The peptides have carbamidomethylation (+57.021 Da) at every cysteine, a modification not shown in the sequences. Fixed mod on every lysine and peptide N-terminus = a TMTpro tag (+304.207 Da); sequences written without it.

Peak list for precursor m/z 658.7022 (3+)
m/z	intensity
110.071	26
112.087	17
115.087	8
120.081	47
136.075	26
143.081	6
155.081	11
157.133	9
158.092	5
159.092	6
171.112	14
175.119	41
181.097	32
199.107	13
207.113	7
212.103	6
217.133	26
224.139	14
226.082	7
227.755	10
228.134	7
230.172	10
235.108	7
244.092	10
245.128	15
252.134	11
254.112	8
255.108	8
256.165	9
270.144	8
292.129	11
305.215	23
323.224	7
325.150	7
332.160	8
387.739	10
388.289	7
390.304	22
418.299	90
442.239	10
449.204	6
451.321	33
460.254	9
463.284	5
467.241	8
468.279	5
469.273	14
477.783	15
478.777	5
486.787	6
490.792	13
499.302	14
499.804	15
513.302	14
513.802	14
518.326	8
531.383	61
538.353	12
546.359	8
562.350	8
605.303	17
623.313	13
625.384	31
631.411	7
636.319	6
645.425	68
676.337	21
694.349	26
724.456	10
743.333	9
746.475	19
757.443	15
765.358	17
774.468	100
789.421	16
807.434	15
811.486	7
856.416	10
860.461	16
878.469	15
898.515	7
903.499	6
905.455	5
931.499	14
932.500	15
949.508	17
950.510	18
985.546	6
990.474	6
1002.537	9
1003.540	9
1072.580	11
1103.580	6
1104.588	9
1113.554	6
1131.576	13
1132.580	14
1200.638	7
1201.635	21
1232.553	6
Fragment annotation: no assignments
Sequence: no reliable match
Observed mass: 1973.085 Da

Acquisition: The sample was taken from Homo sapiens. For digestion, trypsin was used. Tandem mass spectra were obtained by HCD.